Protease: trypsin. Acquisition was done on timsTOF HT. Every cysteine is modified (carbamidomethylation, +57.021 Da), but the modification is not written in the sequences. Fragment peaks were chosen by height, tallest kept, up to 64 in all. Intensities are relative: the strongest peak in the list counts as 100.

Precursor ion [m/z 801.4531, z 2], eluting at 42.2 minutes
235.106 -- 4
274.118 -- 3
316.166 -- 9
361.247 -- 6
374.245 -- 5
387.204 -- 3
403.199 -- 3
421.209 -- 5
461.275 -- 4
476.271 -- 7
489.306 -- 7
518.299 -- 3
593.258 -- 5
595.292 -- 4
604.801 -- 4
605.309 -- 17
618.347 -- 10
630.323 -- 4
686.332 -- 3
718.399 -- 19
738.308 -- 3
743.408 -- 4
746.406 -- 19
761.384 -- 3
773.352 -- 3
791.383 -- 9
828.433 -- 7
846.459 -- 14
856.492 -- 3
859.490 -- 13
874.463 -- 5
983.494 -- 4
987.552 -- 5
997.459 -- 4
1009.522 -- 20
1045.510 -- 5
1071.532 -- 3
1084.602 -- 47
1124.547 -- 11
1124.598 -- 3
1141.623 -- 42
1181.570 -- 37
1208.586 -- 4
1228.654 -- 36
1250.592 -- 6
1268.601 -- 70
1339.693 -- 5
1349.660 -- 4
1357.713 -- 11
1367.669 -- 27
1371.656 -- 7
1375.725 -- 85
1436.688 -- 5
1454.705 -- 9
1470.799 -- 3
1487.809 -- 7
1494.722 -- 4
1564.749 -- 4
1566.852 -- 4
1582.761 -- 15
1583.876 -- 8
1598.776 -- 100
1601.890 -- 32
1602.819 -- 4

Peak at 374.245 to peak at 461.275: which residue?
Between the peaks lies a gap of 87.030, matching serine (S), for which the residue mass is 87.032.

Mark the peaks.
y3 +TIK	361.247
y4 +Q	489.306
y5 +E	618.347
y6 +Q	746.406
y7 +L	859.490
y8 +Q	987.552
y9 +P	1084.602
y10 +G	1141.623
y11 +S	1228.654
y12 +F	1375.725
b3 +LIF	374.245
b4 +S	461.275
b5 +G	518.299
b7 +PQ	743.408
b8 +L	856.492
y10-NH3	1124.598
y12-H2O	1357.713
y13-H2O	1470.799
precursor	1601.890

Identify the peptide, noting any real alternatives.
LIFSGPQLQEQTIK [almost certain]